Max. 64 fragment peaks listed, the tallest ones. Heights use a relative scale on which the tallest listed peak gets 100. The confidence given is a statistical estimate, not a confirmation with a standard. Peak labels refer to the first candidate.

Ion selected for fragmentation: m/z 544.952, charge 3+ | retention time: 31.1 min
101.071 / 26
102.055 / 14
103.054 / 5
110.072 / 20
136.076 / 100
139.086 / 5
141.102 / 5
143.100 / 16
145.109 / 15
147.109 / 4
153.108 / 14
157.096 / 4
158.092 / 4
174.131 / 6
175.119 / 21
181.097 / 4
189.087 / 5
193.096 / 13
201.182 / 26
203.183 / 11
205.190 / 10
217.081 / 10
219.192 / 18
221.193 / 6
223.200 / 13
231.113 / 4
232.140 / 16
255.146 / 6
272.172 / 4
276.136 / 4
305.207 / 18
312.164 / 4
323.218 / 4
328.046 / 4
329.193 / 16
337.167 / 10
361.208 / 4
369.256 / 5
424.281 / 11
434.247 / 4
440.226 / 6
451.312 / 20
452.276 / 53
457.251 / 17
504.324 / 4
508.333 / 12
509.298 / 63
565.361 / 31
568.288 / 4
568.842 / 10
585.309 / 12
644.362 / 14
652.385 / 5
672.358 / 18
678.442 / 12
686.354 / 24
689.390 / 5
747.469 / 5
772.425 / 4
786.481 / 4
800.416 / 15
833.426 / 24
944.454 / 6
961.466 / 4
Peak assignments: 175.119 -> y1 +R; 272.172 -> y2 +P; 329.193 -> y3 +G; 457.251 -> y4 +Q; 585.309 -> y5 +Q; 686.354 -> y6 +T; 833.426 -> y7 +F; 961.466 -> y8 +Q; 452.276 -> b1 +[+304.2054]-F; 509.298 -> b2 +G; 672.358 -> b3 +Y; 800.416 -> b4 +Q; 158.092 -> y1-NH3; 255.146 -> y2-NH3; 312.164 -> y3-NH3; 440.226 -> y4-NH3; 568.288 -> y5-NH3; 944.454 -> y8-NH3; 424.281 -> a1; 644.362 -> a3; 772.425 -> a4; 101.071 -> Imm-Q; 136.076 -> Imm-Y
Proposed sequence: [+304.2054]-FGYQFTQQGPR - 99%
Elemental formula: C68[13C]7H109N20[15N]O20 | Calculated mass: 1631.8363 Da | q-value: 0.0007 | Observed mass: 1631.834 Da | Order not shown by the fragments: none

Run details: For digestion, trypsin was used. The experiment used Q Exactive as its mass spectrometer.